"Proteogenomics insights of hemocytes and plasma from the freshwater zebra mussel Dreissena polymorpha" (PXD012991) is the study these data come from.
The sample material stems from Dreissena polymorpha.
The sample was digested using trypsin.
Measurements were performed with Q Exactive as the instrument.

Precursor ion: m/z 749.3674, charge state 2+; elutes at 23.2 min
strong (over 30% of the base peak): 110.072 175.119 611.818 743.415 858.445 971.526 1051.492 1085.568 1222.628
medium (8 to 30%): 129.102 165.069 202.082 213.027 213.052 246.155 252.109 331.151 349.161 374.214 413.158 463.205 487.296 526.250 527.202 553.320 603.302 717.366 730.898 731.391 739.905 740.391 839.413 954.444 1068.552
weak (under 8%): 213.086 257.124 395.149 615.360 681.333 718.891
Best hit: M[+15.9949]QHNLDQQIQAR [near certain]
Formula: C60H100N22O21S; Calculated monoisotopic mass: 1496.7154 Da; Precursor error: +3.2 ppm; Explained intensity: 70%; Backbone bonds with an ion: 10 of 11; Stretches of unproven order: M1-Q2
Assigned peaks: 110.072 immonium H | 175.119 y1 | 246.155 y2 | 252.109 internal HN | 257.124 internal QQ | 349.161 b3-CH4SO | 374.214 y3 | 395.149 b3-H2O | 413.158 b3 | 463.205 b4-CH4SO | 487.296 y4 | 527.202 b4 | 603.302 y10-NH3++ | 611.818 y10++ | 615.360 y5 | 717.366 prec-CH4SO++ | 743.415 y6 | 858.445 y7 | 971.526 y8 | 1068.552 y9-NH3 | 1085.568 y9 | 1222.628 y10